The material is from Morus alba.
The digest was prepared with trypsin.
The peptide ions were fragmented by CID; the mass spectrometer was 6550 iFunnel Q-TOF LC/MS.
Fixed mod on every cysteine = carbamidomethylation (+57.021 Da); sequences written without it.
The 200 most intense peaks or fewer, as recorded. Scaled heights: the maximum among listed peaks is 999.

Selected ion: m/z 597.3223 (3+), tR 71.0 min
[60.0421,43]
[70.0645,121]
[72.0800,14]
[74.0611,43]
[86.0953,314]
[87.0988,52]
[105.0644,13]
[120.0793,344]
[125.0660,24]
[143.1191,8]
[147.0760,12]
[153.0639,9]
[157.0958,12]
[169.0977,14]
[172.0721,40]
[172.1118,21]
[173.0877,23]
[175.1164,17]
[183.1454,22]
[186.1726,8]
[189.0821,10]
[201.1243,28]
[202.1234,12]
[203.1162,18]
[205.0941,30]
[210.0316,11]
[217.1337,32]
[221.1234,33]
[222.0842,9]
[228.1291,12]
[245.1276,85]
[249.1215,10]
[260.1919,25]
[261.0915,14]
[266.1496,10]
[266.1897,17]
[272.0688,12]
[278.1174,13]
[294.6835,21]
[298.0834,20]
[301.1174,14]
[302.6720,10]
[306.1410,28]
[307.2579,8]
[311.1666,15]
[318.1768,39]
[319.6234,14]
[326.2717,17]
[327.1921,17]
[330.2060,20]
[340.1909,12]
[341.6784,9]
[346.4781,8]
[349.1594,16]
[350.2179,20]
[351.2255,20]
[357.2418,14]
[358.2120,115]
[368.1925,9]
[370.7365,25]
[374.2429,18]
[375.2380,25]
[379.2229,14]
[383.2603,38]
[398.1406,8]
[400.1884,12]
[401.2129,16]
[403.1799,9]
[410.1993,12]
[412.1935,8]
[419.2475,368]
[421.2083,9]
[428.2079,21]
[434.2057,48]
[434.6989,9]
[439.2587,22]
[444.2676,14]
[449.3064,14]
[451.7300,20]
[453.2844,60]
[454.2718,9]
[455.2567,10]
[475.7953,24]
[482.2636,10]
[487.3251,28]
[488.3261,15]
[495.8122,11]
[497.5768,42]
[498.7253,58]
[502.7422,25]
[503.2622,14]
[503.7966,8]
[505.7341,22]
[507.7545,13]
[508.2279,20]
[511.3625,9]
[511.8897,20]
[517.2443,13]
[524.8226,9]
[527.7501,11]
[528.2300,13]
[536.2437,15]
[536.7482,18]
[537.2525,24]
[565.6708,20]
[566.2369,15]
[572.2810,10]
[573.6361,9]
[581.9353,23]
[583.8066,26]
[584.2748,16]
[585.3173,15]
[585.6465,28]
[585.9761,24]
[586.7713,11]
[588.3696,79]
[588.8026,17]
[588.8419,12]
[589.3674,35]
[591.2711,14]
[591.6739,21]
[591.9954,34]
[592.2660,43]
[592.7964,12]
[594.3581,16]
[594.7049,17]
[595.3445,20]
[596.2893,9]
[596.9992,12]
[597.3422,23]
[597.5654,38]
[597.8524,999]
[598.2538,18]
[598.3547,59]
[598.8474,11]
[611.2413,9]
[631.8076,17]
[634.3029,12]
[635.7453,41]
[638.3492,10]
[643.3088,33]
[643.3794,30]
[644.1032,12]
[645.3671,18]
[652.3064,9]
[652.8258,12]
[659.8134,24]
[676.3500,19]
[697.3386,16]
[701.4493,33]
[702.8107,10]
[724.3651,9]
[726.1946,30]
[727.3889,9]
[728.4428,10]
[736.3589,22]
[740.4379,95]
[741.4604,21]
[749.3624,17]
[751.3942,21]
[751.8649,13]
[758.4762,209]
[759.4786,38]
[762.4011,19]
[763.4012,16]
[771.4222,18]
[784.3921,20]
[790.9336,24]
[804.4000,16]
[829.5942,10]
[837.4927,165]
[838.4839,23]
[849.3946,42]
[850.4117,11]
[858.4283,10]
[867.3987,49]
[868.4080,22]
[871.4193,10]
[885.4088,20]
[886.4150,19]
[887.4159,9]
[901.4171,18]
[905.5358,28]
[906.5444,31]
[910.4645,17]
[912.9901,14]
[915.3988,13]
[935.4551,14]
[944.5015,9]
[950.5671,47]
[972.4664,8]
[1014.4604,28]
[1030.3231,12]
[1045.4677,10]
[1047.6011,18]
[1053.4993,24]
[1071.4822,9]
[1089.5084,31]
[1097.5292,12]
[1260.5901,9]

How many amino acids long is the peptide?
Residues: 16.

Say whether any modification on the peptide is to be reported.
No.

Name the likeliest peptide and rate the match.
1. LVHEMSSTFGLTLNLK (99%)

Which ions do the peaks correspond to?
72.0800 (imm. V) | 74.0611 (y1^2+) | 86.0953 (imm. L/I) | 87.0988 (imm. L/I isotope) | 120.0793 (imm. F) | 260.1919 (y2) | 294.6835 (y5^2+) | 350.2179 (b3) | 351.2255 (y6^2+) | 370.7365 (y7-18^2+) | 374.2429 (y3) | 434.2057 (b8-18^2+) | 444.2676 (y8-18^2+) | 453.2844 (y8^2+) | 487.3251 (y4) | 488.3261 (y4 isotope) | 503.7966 (y9^2+) | 536.2437 (b10-18^2+) | 536.7482 (b10-18^2+ isotope) | 537.2525 (b10-18^2+ 2nd isotope) | 588.3696 (y5) | 589.3674 (y5 isotope) | 592.7964 (b11-18^2+) | 643.3088 (b12-18^2+) | 697.3386 (b6) | 701.4493 (y6) | 741.4604 (y7-17) | 758.4762 (y7) | 759.4786 (y7 isotope) | 867.3987 (b8-18) | 868.4080 (b8-18 isotope) | 885.4088 (b8) | 886.4150 (b8 isotope) | 887.4159 (b8 2nd isotope) | 905.5358 (y8) | 906.5444 (y8 isotope) | 1014.4604 (b9-18) | 1071.4822 (b10-18) | 1089.5084 (b10)

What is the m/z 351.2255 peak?
The annotation at m/z 351.2255 is y6^2+, which stands for the last 6 residues (LTLNLK), charge 2+.

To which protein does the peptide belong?
YTH domain-containing family protein (L484_003931, W9QYM7, Morus notabilis), residues 535 to 550.

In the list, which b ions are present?
b3, b6, b8 and b10.